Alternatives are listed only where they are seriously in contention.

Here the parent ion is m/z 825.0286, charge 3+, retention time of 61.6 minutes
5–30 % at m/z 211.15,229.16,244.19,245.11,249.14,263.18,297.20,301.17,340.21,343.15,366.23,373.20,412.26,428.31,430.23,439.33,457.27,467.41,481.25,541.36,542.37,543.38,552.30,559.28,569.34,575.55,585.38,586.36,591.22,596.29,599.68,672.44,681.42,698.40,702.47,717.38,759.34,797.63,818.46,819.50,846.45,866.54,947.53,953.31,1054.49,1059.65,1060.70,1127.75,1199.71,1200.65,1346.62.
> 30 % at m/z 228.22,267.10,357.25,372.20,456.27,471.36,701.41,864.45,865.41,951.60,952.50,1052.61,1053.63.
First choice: LNEVLEGQDEFFTSYDDVHES
Chance of being right: 0.99
Modifications: none
Elemental formula: C108H153N25O42
Precursor error: +1.4 ppm
Share of listed intensity explained: 55%
Bond coverage: 14 of 20
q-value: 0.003
Precursor neutral mass: 2472.064 Da
Termini: one end was not made by the enzyme
Peak assignments: y3 = 372.20; y4 = 471.36; y5 = 586.36; y6 = 701.41; y7 = 864.45; y8 = 951.60; y9 = 1052.61; y10 = 1199.71; y11 = 1346.62; b2 = 228.22; b3 = 357.25; b4 = 456.27; b5 = 569.34; b6 = 698.40; b10 = 1127.75; y7-H2O = 846.45; b2-NH3 = 211.15; b3-NH3 = 340.21; b4-NH3 = 439.33; b6-NH3 = 681.42; y3 13C = 373.20; b4 13C = 457.27; y6 13C = 702.47; y8 13C = 952.50; y9 13C = 1053.63; y10 13C = 1200.65

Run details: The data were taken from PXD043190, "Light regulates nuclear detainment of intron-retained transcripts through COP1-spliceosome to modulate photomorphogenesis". Organism: Arabidopsis thaliana. The enzyme used for digestion was trypsin. Mass spectrometer: Orbitrap Fusion. Fragmentation method: HCD. Fragment tolerance: 0.5 m/z.